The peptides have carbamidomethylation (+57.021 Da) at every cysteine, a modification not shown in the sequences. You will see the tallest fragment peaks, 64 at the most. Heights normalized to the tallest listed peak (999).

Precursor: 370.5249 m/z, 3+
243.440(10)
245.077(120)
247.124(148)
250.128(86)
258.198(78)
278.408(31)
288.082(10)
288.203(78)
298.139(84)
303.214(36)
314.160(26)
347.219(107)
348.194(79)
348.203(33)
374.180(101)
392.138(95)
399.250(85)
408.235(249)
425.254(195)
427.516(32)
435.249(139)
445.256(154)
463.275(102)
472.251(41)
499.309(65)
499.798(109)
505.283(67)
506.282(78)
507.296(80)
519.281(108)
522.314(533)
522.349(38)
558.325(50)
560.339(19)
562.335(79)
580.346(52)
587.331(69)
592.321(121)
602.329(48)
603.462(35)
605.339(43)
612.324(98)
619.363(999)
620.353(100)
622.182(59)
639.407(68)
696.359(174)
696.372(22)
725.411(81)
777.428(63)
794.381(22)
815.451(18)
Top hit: FEDVPPHIR (0.98)
Mods: none | Precursor error: -12.3 ppm | Bonds covered: 5 of 8 | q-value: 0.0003 | Protein match: Neutrophilic granule protein (Ngp, O08692) | Protein's organism: Mus musculus | Neutral mass: 1108.553 Da | Order taken from the database: F1-D3, I8-R9
Peak assignments: 288.203 (y2+ +IR), 425.254 (y3+ +H), 522.314 (y4+ +P), 619.363 (y5+ +P), 392.138 (b3+ +FED), 408.235 (y3-NH3+), 505.283 (y4-NH3+), 602.329 (y5-NH3+), 815.451 (y7-H2O+), 245.077 (internal-ED), 348.203 (internal-PHI), 445.256 (internal-PPHI)

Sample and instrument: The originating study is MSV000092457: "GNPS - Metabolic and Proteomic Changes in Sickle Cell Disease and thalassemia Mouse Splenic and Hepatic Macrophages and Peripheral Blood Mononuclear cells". This sample is of Mus musculus origin. Recorded for this sample: material: spleen macrophages; health: beta-thalassemia; genotype: Hbbth3/+ (heterozygous beta1/beta2 globin deletion). Peptides were produced with trypsin as the protease. Data were collected on timsTOF Pro 2.